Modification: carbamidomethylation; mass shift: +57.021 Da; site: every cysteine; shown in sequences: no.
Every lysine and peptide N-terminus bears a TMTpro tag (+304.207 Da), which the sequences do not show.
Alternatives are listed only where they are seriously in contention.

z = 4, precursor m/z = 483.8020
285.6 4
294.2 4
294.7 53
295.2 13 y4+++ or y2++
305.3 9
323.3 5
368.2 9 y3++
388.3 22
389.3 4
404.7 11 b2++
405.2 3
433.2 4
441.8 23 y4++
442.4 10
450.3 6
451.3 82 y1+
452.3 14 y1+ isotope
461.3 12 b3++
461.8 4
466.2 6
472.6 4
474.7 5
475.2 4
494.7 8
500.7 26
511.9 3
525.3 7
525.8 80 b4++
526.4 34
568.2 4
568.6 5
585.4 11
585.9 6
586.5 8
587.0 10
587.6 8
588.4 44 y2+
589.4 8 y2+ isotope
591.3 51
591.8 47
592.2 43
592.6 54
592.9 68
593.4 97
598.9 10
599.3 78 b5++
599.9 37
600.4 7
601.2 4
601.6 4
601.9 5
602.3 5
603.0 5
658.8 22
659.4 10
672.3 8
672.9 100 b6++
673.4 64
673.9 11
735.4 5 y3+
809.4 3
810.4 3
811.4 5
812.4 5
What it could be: {"AKLEFFHK": "99%"}
Modifications: only the fixed ones
Calculated mass: 1931.1814 Da
Matched intensity: 36%
Cleavages seen: 6 of 7
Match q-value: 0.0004
Species: Homo sapiens
Stretches of unproven order: A1-K2

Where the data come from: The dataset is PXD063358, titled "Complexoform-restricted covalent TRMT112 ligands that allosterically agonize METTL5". The sample is from Homo sapiens. Ramos cells treated with competitors (50 µM, 3 h) then alkyne probes (10 µM, 1 h); lysate click-conjugated to biotin-azide, streptavidin-enriched, on-bead trypsin digest, TMT labelled, fractionated; C18 nanoLC, Orbitrap MS3-based TMT quantification. The sample: strain: Ramos; material: cells; extract: streptavidin enrichment of probe-labelled proteins (protein-directed ABPP); method: TMT multiplex, MS3, Orbitrap; multiplexed conditions: DMSO or competitors FWG-1A, FWG-1B, FWG-2A, FWG-2B (50 µM, 3 h) followed by alkyne probes FWG-3A, FWG-3B, FWG-4A, FWG-4B (10 µM, 1 h); fraction: 01. Digestion enzyme: trypsin. The data were collected using CID fragmentation. MS2 resolution: low (0.5 m/z tolerance).